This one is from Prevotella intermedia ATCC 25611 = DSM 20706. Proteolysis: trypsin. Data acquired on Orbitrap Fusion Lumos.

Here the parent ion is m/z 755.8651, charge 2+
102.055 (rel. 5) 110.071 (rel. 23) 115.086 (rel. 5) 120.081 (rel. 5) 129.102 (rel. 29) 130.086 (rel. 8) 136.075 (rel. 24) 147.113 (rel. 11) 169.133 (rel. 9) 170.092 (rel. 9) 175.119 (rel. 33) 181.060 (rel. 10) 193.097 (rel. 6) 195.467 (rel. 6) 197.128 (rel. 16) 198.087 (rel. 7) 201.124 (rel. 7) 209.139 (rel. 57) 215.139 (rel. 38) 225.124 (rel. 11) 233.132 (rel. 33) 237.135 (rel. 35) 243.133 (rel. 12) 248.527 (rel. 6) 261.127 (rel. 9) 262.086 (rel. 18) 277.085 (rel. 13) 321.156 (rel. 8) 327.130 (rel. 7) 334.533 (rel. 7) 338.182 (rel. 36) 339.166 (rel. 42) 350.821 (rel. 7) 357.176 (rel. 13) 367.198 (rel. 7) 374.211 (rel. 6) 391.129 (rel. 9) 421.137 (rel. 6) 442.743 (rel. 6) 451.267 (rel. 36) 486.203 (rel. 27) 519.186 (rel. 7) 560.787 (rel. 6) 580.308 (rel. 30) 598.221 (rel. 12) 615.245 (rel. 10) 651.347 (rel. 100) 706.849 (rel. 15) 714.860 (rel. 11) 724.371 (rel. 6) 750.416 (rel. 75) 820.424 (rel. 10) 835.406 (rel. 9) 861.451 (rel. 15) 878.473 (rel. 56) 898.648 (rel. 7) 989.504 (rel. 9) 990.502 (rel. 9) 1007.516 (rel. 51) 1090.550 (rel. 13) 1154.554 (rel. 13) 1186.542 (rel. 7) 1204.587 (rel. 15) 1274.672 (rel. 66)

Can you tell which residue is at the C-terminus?
Arginine (R)

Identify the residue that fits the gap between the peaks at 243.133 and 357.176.
The peaks are 114.043 apart, matching asparagine (N) with residue mass 114.043.

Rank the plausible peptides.
ELNM[Oxidation]EQVAEIYR
Posterior probability: 0.99

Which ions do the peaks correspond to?
ion	m/z
y1	175.119
y2	338.182
y3	451.267
y4	580.308
y5	651.347
y6	750.416
y7	878.473
y8	1007.516
y9	1154.554
b2	243.133
b3	357.176
y2-NH3	321.156
y6-NH3^2	367.198
y7-NH3	861.451
y8-H2O	989.504
y9-CH4SO	1090.550
b2-H2O	225.124
b3-H2O	339.166
b4-H2O	486.203
b5-H2O	615.245
a1	102.055
a2	215.139
internal NM[Oxidation]	262.086
internal M[Oxidation]E	277.085
internal NM[Oxidation]E	391.129
internal NM[Oxidation]EQ	519.186
imm Y	136.075
y8-H2O M+1	990.502